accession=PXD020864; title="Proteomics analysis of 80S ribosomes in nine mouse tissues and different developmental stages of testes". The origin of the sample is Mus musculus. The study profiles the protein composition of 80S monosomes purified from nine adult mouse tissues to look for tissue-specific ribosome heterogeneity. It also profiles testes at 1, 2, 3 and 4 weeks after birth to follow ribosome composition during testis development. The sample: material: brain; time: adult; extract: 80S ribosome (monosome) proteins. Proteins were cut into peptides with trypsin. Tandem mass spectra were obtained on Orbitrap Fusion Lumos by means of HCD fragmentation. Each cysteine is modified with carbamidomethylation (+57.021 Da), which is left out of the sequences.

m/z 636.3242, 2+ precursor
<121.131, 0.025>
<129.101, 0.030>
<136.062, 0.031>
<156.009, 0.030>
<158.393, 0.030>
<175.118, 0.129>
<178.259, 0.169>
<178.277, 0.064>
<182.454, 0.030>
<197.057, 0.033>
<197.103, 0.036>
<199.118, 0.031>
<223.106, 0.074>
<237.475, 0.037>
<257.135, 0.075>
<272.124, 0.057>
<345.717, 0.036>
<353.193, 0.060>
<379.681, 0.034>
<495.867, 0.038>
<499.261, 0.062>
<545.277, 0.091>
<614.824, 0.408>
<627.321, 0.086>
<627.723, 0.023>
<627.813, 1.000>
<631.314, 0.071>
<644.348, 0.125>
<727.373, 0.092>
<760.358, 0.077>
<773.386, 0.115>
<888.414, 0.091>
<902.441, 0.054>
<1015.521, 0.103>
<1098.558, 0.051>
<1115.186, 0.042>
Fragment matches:
y1	175.118
y5	545.277
y6	644.348
y7	773.386
y8	902.441
y9	1015.521
b2	257.135
b4	499.261
b6	727.373
b3-NH3	353.193
precursor-H2O++	627.321
precursor-NH3++	627.813
Leading candidate: [Carbamyl]-GRLEEVGNQAR (confidence 0.90)
Chemical formula: C50H86N20O19; Source protein: Apolipoprotein E (Apoe, P08226); Residues: 226-236; Order not shown by the fragments: G1-R2, G7-A10